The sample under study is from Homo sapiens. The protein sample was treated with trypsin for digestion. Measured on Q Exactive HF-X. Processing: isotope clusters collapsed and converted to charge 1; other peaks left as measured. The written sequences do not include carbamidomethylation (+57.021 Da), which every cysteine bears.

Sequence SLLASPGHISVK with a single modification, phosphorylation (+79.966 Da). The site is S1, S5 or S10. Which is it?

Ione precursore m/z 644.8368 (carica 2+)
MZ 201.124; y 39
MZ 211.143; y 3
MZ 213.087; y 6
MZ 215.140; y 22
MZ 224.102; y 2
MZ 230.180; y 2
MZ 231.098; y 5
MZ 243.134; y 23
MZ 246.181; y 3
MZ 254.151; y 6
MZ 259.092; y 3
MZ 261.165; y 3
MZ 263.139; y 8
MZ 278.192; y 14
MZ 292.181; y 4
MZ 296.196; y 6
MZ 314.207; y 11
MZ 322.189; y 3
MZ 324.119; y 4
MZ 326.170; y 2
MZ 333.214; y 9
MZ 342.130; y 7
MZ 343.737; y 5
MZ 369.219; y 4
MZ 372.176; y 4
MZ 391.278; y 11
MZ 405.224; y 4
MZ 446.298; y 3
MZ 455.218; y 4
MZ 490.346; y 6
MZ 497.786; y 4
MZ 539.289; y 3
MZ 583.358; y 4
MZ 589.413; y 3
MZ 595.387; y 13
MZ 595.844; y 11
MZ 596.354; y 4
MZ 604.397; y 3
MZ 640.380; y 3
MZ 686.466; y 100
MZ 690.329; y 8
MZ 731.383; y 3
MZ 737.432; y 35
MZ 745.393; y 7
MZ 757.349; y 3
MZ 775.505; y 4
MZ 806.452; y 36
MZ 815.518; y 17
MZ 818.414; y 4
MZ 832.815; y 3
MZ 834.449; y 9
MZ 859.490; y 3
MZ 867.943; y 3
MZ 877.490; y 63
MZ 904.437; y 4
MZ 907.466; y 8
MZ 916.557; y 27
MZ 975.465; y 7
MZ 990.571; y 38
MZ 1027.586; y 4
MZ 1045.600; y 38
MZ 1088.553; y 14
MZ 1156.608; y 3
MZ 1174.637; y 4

With the modification at S5, the peptide reads SLLAS(+79.97)PGHISVK. S5 fits b2 at 201.124, b3 at 314.207 and y10 at 1088.553; the alternative, S1, fails to. Evidence: y3 at 333.214, y5 at 583.358 and y7 at 737.432. Fits S5. Does not fit S10.

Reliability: high
Labelled peaks:
877.490  y9-H3PO4
201.124  b2
990.571  y10-H3PO4
806.452  y8-H3PO4
737.432  y7
1088.553  y10
595.844  parent-H3PO4(2+)
314.207  b3
333.214  y3
975.465  y9
745.393  b8-H3PO4
296.196  b3-H2O
583.358  y5
904.437  y8
405.224  int. PGHI
369.219  y7(2+)
446.298  y4
640.380  y6
246.181  y2